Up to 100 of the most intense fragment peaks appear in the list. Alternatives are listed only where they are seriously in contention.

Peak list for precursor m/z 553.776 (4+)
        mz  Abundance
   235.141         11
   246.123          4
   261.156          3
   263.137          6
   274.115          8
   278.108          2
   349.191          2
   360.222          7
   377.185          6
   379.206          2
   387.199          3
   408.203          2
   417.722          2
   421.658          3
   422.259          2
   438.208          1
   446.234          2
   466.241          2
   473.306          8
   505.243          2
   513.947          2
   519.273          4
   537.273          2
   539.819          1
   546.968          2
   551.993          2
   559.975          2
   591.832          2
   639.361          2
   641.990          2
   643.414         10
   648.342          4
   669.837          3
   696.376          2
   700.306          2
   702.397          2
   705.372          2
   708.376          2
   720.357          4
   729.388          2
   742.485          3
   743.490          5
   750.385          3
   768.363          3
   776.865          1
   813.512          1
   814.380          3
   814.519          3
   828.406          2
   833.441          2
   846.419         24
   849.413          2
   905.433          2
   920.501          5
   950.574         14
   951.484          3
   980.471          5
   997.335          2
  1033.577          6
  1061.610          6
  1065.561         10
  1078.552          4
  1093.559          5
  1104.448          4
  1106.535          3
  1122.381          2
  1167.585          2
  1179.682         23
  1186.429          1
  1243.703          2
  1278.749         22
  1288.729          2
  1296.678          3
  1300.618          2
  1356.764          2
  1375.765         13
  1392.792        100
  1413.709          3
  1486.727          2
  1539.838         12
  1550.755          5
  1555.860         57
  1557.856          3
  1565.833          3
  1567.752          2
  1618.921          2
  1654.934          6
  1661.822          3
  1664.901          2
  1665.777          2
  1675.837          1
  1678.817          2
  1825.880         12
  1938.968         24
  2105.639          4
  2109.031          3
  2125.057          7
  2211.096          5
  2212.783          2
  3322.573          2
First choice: SWLFQHIGHPYPTEDEKK
Assignment confidence: 99%
Elemental formula: C103H146N26O29 | Bond coverage: 11 of 17 | Taxon: Mus musculus | Precursor neutral mass: 2211.075 Da | Residues the ladder does not order: G8-H9, P12-E14, D15-K18
Assigned peaks: 246.123 is a2 | 274.115 is b2 | 387.199 is b3 | 505.243 is y8++ | 519.273 is y4 | 828.406 is y7-H2O | 846.419 is y7 | 951.484 is b8-H2O | 1078.552 is a9 | 1106.535 is b9 | 1300.618 is y11 | 1413.709 is y12 | 1550.755 is y13 | 1661.822 is y14-NH3 | 1678.817 is y14 | 1825.880 is y15 | 1938.968 is y16 | 2125.057 is y17

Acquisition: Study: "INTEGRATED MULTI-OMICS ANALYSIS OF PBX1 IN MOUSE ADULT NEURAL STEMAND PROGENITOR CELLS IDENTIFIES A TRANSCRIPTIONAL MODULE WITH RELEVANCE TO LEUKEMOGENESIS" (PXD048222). Species sampled: Mus musculus. Enzymatic digestion was performed using trypsin. Tandem mass spectra were obtained on timsTOF Pro 2. Fragment m/z values are singly charged equivalents where a charge could be assigned, and as recorded otherwise.